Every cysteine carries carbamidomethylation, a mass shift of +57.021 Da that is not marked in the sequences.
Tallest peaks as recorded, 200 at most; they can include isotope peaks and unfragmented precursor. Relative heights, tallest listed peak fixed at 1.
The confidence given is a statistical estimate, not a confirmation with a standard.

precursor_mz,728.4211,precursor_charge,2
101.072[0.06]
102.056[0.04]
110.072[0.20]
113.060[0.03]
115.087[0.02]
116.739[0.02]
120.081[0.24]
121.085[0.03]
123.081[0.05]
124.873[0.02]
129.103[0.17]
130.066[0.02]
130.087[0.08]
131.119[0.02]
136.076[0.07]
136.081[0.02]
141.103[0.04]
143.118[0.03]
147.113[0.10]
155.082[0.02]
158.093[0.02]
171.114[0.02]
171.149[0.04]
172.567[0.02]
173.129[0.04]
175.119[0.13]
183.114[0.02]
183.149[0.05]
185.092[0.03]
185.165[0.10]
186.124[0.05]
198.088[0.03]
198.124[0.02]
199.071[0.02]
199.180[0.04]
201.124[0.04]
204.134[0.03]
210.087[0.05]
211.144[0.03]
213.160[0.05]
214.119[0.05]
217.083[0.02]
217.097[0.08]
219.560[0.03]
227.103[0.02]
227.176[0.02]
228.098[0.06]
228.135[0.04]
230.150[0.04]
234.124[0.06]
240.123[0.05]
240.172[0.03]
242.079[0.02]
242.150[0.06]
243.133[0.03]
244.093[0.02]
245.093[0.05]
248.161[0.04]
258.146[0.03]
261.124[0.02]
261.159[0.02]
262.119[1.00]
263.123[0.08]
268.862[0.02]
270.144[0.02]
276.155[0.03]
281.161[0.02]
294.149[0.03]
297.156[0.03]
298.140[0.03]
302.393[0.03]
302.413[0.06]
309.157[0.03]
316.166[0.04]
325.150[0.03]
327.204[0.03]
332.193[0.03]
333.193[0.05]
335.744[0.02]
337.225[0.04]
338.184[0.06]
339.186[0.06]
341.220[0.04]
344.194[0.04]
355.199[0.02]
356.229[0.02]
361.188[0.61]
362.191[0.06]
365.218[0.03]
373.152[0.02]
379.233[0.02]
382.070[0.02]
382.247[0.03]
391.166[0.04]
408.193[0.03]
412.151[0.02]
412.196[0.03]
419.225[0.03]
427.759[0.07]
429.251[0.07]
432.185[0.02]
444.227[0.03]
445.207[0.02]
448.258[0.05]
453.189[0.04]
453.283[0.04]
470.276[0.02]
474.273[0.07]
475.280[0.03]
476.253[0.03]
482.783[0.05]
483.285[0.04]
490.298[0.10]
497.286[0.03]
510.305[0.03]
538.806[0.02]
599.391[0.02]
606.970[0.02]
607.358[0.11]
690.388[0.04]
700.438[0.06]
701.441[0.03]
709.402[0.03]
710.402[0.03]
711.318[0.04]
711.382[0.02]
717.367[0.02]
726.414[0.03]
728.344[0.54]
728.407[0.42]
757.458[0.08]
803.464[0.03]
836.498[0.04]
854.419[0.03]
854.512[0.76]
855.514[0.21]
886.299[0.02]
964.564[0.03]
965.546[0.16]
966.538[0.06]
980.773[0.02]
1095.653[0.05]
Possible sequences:
- FNVIQPGPIK(gg)TK 99%
Chemical formula: C67H110N18O18
Calculated mass: 1454.8245 Da
Mass error: +2.1 ppm
Intensity explained: 56%
Backbone bonds with an ion: 9 of 11
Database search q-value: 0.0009
Source protein: 2,4-dienoyl-CoA reductase [(3E)-enoyl-CoA-producing], mitochondrial (DECR1, Q16698)
Position in protein: 235-246
Taxon: Homo sapiens
Observed mass: 1454.828 Da
Ion assignments:
m/z 262.12: b2
m/z 854.51: y7
m/z 361.19: b3
m/z 120.08: imm. F
m/z 855.51: y7 iso1
m/z 129.10: y1-H2O
m/z 965.55: y8-NH3
m/z 607.36: internal-PGPIK(gg)
m/z 185.17: internal-VI-CO
m/z 147.11: y1
m/z 490.30: y3
m/z 757.46: y6
m/z 130.09: y1-NH3
m/z 263.12: b2 iso1
m/z 474.27: b4
m/z 427.76: y7^2
m/z 700.44: y5
m/z 242.15: internal-IQ
m/z 362.19: b3 iso1
m/z 101.07: imm. Q
m/z 234.12: a2
m/z 482.78: y8-H2O^2
m/z 183.15: internal-PI-CO
m/z 245.09: b2-NH3
m/z 1095.65: y9
m/z 186.12: internal-NV-CO
m/z 333.19: a3
m/z 213.16: internal-VI
m/z 214.12: internal-NV
m/z 836.50: y7-H2O
m/z 453.28: internal-PIK(gg)
m/z 248.16: y2
m/z 344.19: internal-K(gg)T
m/z 230.15: y2-H2O
m/z 341.22: internal-VIQ
m/z 483.29: y8-H2O^2 iso1
m/z 327.20: internal-NVI
m/z 964.56: y8-H2O
m/z 701.44: y5 iso1
m/z 121.09: imm. F iso1
m/z 211.14: internal-PI
m/z 510.31: internal-GPIK(gg)
m/z 475.28: b4 iso1
m/z 365.22: internal-PGPI
m/z 356.23: internal-IK(gg)
m/z 379.23: y6^2
m/z 155.08: internal-PG

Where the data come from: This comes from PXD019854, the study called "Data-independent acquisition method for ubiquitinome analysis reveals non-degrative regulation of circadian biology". Sampled organism(s): Homo sapiens. Sample details: strain: U2OS; material: cells; treatment: MG132 (proteasome inhibitor); dose: 10 µM; time: 4 h; medium: DMEM with 10% fetal bovine serum; extract: diGly (K-ε-GG) antibody enrichment; fraction: pool P1. Protease: trypsin. Acquisition details: instrument Q Exactive, fragmentation HCD.